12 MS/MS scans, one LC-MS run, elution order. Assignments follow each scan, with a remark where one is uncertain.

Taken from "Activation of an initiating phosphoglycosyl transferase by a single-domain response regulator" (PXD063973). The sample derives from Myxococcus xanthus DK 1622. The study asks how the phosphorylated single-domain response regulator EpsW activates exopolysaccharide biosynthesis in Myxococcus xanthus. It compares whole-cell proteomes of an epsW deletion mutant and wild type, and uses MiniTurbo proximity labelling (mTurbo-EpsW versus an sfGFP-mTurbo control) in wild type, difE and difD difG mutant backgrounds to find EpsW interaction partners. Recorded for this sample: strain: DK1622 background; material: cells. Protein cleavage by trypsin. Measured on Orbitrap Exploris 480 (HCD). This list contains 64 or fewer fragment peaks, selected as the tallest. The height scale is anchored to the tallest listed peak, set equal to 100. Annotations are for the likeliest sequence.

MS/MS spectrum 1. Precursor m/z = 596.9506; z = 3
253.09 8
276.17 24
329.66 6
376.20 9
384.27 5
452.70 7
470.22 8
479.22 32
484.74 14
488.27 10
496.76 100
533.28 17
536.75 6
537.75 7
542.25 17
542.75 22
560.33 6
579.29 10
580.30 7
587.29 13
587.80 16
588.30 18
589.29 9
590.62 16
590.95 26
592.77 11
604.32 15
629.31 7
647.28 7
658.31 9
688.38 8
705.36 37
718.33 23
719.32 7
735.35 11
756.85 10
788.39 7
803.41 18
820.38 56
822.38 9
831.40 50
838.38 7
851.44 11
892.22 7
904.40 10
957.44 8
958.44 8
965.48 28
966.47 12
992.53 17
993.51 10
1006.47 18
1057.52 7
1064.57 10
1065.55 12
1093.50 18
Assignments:
y2 276.17
y5 604.32
y6 705.36
y7 820.38
y8 957.44
y8(2+) 479.22
b5 647.28
b6 718.33
b7 831.40
b8(2+) 484.74
b9(2+) 542.25
b10(2+) 592.77
b13(2+) 756.85
y5-17 587.29
y8-18(2+) 470.22
a7 803.41
parent-18(3+) 590.62
parent-17(3+) 590.95
internal HD 253.09
b9(2+) isotope 542.75
y8 isotope 958.44
Proposed sequence: MTREEAIHDTAQETR as its M+1 isotope (prob. 0.99)
Bonds covered: 7 of 14
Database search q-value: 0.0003

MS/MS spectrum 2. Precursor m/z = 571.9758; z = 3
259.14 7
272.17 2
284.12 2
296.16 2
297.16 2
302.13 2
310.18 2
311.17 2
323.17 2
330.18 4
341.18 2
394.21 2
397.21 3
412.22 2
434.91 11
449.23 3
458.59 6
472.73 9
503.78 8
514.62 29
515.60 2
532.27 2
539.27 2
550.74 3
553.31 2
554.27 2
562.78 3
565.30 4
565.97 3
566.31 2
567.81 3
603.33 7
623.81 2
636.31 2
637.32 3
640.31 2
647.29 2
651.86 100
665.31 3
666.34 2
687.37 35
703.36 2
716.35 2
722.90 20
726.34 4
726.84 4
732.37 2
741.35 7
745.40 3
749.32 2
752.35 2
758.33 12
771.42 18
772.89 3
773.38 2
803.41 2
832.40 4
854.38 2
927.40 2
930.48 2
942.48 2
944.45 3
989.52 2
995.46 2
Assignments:
y10(2+) 503.78
y11(2+) 567.81
y12(2+) 603.33
y13(2+) 651.86
y14(2+) 687.37
y15(2+) 722.90
y16(2+) 771.42
y16(3+) 514.62
b4 341.18
b5 412.22
y10-17 989.52
b4-18 323.17
b5-18 394.21
parent-18(3+) 565.97
parent-17(3+) 566.31
internal PAQ 297.16
internal AAPA 311.17
Proposed sequence: ATPAAPAQPAGPRPNAAR (prob. 0.90)
Bonds covered: 7 of 17
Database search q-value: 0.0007

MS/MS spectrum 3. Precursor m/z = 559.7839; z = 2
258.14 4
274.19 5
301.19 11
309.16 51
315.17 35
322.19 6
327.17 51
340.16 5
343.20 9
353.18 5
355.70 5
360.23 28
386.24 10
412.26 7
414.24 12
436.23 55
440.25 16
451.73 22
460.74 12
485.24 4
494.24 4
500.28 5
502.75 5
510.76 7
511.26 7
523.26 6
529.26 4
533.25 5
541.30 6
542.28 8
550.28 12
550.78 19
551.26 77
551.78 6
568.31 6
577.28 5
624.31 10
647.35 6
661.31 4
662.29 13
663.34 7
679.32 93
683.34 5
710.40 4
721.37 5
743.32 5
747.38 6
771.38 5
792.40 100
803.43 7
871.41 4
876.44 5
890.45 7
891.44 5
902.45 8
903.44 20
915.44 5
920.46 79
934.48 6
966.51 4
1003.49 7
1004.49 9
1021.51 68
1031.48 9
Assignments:
y2 322.19
y3 436.23
y4 551.26
y5 679.32
y5(2+) 340.16
y6 792.40
y7 920.46
y8 1021.51
y8(2+) 511.26
b3 327.17
b4 440.25
b5 568.31
b6 683.34
y4-18 533.25
y5-17 662.29
y7-17 903.44
y8-18 1003.49
y8-17(2+) 502.75
b3-18 309.16
a4 412.26
parent-18(2+) 550.78
internal TQI 343.20
y8-18 isotope 1004.49
Proposed sequence: PTQIQN(deam)NFR (prob. 0.99)
Bonds covered: 7 of 8
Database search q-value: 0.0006

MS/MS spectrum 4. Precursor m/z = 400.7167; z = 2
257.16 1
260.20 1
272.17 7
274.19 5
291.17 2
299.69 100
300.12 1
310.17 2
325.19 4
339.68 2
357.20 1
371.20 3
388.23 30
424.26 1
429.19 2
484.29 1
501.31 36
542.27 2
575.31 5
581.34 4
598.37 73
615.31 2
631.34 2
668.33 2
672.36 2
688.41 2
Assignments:
y2 274.19
y3 388.23
y4 501.31
y5 598.37
y5(2+) 299.69
y6(2+) 357.20
b3 300.12
y2-17 257.16
y3-17 371.20
y4-17 484.29
y5-17 581.34
y5-17(2+) 291.17
internal PLN 325.19
internal PLNV 424.26
Proposed sequence: SDPLNVR (prob. 0.99)
Bonds covered: 5 of 6
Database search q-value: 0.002

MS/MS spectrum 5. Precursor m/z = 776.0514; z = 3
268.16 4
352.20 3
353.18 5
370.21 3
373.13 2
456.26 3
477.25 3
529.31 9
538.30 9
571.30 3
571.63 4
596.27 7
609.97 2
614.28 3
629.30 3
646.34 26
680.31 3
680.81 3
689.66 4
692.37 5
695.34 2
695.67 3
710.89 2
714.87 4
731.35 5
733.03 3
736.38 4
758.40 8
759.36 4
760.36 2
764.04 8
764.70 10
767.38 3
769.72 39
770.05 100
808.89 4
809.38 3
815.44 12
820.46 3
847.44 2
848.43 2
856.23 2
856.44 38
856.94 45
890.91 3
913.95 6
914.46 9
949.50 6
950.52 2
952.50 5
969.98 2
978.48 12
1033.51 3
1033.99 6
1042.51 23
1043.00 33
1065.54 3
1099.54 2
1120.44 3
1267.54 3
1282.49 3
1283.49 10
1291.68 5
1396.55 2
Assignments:
y5 529.31
y6 692.37
y7 820.46
y8 949.50
y11 1291.68
y11(2+) 646.34
y12(2+) 714.87
y14(2+) 856.44
y15(2+) 913.95
y16(2+) 978.48
y17(2+) 1042.51
y17(3+) 695.34
y18(3+) 733.03
b3 370.21
b5 614.28
y14-18(2+) 847.44
y17-18(2+) 1033.51
y17-17(2+) 1033.99
b3-18 352.20
b3-17 353.18
b5-18 596.27
b11-17(2+) 680.31
b13-17(2+) 808.89
parent-18(3+) 769.72
parent-17(3+) 770.05
internal QED 373.13
b11-17(2+) isotope 680.81
y17(3+) isotope 695.67
y14(2+) isotope 856.94
y15(2+) isotope 914.46
y17(2+) isotope 1043.00
Proposed sequence: QIQEDPWHRADEKYPVGTR as its M+1 isotope (prob. 0.99)
Bonds covered: 11 of 18
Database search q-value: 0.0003

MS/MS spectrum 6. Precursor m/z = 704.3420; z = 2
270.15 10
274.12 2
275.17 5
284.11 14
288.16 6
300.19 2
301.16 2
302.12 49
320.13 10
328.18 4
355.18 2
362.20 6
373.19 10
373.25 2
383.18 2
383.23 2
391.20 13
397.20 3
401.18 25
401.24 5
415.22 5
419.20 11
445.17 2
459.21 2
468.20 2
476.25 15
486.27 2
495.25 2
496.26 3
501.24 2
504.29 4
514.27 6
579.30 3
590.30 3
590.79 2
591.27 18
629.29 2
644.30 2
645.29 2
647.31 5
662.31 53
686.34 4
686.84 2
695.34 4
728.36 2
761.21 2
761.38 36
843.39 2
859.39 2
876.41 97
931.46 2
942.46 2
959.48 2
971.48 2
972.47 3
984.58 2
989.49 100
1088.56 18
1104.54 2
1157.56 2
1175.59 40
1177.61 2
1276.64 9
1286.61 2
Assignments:
y3 275.17
y4 362.20
y5 476.25
y6 591.27
y7 662.31
y8 761.38
y9 876.41
y10 989.49
y10(2+) 495.25
y11 1088.56
y12 1175.59
y13 1276.64
b3 320.13
b4 419.20
b6 647.31
y7-18 644.30
y7-17 645.29
y10-18 971.48
y10-17 972.47
y12-18(2+) 579.30
b3-18 302.12
b4-18 401.18
b5-18 514.27
b6-18 629.29
b7-18 728.36
a4 391.20
parent-18(2+) 695.34
internal TSV-18 270.15
internal TSV 288.16
internal SVL 300.19
internal VLD 328.18
internal TSVL 401.24
internal SVLD 415.22
Proposed sequence: MTSVLDVADNSGAK (prob. 0.99)
Bonds covered: 11 of 13
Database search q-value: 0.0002

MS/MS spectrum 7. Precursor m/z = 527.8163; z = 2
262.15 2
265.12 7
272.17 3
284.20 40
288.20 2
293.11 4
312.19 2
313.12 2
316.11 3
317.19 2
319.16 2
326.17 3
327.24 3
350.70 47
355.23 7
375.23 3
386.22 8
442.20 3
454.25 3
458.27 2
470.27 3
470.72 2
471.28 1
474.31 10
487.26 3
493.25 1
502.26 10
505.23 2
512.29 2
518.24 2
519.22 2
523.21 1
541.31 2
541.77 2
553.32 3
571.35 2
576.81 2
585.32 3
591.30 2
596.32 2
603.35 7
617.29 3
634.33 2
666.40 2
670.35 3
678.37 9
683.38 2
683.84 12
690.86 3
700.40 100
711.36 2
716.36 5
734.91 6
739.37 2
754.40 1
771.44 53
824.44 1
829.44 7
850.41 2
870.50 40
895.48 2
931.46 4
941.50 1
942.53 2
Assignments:
y2 262.15
y3 375.23
y4 474.31
y5 603.35
y6 700.40
y6(2+) 350.70
y7 771.44
y7(2+) 386.22
y8 870.50
b3 284.20
b4 355.23
y6-17 683.38
y7-17 754.40
a4 327.24
internal PEV 326.17
Proposed sequence: ALVAPEVLSR (prob. 0.99)
Bonds covered: 7 of 9
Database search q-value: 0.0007

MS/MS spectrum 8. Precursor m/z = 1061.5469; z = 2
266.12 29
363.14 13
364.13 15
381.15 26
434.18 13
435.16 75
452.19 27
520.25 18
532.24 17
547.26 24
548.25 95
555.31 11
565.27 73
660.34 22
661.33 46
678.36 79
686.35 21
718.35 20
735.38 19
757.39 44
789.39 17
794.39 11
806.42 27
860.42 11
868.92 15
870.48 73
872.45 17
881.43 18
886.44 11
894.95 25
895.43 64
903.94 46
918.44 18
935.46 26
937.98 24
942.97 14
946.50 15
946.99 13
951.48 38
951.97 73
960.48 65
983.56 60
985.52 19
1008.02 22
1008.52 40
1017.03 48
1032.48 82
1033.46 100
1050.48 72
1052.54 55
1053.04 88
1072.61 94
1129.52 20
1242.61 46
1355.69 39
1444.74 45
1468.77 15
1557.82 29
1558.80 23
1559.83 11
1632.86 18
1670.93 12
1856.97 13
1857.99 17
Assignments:
y10 1072.61
y14 1444.74
y15 1557.82
y16 1670.93
y18 1856.97
b2 266.12
b3 381.15
b4 452.19
b5 565.27
b6 678.36
b7 735.38
b8 806.42
b9 935.46
b10 1050.48
b17(2+) 903.94
b18(2+) 960.48
b19(2+) 1017.03
b3-18 363.14
b3-17 364.13
b4-18 434.18
b4-17 435.16
b5-18 547.26
b5-17 548.25
b6-18 660.34
b6-17 661.33
b7-17 718.35
b8-17 789.39
b9-17 918.44
b10-18 1032.48
b10-17 1033.46
b11-18 1129.52
b13-17(2+) 686.35
b15-17(2+) 794.39
b17-18(2+) 894.95
b17-17(2+) 895.43
b18-18(2+) 951.48
b18-17(2+) 951.97
b19-18(2+) 1008.02
b19-17(2+) 1008.52
parent-18(2+) 1052.54
parent-17(2+) 1053.04
internal PKLSE 555.31
Proposed sequence: QHDALLGAEDPKLSEMALLA (prob. 0.99)
Bonds covered: 12 of 19
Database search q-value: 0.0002

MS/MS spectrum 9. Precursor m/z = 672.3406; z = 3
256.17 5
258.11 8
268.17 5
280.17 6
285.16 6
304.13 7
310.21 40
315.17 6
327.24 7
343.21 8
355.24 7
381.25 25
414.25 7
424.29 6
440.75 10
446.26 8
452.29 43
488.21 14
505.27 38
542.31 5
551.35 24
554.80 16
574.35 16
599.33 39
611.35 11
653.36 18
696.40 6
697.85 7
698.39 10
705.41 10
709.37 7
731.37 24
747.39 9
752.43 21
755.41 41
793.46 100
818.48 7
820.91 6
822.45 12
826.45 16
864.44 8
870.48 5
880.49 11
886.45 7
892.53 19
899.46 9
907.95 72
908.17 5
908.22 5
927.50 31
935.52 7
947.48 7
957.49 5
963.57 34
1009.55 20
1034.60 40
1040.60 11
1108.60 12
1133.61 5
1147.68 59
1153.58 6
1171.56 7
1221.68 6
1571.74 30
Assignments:
y6 731.37
y13(2+) 697.85
y14(2+) 747.39
y15(2+) 820.91
y16(2+) 864.44
y17(2+) 907.95
y18(2+) 957.49
b12 1171.56
y7-18 826.45
Proposed sequence: TVSSFVGLATGELPFQDPK with a sodium ion in place of a proton (+21.982 Da) (unlocalised) (prob. 0.40); else something unlisted (prob. 0.60)

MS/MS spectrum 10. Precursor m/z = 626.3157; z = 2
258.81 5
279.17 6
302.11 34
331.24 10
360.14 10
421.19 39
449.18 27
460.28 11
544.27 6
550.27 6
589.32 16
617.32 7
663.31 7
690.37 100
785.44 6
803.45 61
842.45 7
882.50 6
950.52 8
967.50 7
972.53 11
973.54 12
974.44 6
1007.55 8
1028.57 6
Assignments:
y3 331.24
y4 460.28
y5 589.32
y6 690.37
y7 803.45
y8 950.52
y9 1007.55
b3 302.11
b4 449.18
b6 663.31
y7-18 785.44
b5-18 544.27
a4 421.19
parent-18(2+) 617.32
internal TEE 360.14
Proposed sequence: FN(-nh3)GFITEELAK (prob. 0.75); else something unlisted (prob. 0.25)

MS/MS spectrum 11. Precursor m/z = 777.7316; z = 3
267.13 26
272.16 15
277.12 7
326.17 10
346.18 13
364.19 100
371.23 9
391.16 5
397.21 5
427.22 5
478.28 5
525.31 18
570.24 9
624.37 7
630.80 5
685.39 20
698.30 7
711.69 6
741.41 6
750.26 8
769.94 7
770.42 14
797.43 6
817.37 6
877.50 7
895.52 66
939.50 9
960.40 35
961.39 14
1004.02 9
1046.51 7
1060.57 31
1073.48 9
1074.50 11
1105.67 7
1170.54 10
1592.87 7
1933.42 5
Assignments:
y2 267.13
y3 364.19
b3 272.16
b4 371.23
b7 685.39
b9 895.52
y3-18 346.18
internal PLD 326.17
internal DQF 391.16
internal DAPL 397.21
internal PLDED 570.24
internal PLDEDQ 698.30
Proposed sequence: TAVVKDAPLPLDEDQFDIPTF (prob. 0.90)
Bonds covered: 6 of 20
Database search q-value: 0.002

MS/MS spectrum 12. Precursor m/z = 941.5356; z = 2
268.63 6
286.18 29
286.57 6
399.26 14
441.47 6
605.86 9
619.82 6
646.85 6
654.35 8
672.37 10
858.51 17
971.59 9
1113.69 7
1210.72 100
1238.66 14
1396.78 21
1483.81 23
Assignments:
y8 858.51
y9 971.59
y12 1210.72
y12(2+) 605.86
y14 1396.78
y15 1483.81
b3 286.18
b4 399.26
b7-18 654.35
Proposed sequence: SVVLSGEPAALGALLESLR (prob. 0.85); else something unlisted (prob. 0.15)
Bonds covered: 6 of 18